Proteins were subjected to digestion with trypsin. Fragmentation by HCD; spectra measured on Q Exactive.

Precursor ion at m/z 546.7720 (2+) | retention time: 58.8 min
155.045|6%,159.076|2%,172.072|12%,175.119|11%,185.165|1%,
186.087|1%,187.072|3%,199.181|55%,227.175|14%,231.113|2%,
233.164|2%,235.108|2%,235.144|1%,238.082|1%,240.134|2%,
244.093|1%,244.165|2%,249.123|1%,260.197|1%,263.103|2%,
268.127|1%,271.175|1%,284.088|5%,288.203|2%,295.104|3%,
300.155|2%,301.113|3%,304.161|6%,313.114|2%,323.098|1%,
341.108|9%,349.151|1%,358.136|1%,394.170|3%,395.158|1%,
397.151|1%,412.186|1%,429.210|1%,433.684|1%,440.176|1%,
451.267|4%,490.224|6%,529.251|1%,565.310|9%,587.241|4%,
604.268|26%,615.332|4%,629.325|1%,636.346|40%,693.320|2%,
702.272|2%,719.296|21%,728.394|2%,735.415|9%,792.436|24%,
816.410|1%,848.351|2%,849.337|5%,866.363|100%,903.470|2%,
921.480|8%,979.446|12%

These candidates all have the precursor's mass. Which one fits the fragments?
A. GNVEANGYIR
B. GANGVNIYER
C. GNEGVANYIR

The answer is GNEGVANYIR, option C.

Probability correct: 90%
Annotation:
155.05 → b2-NH3
172.07 → b2
175.12 → y1
271.18 → y2-NH3
284.09 → b3-NH3
288.20 → y2
301.11 → b3
341.11 → b4-NH3
349.15 → internal-ANY
358.14 → b4
440.18 → b5-NH3
451.27 → y3
565.31 → y4
636.35 → y5
735.42 → y6
792.44 → y7
903.47 → y8-H2O
921.48 → y8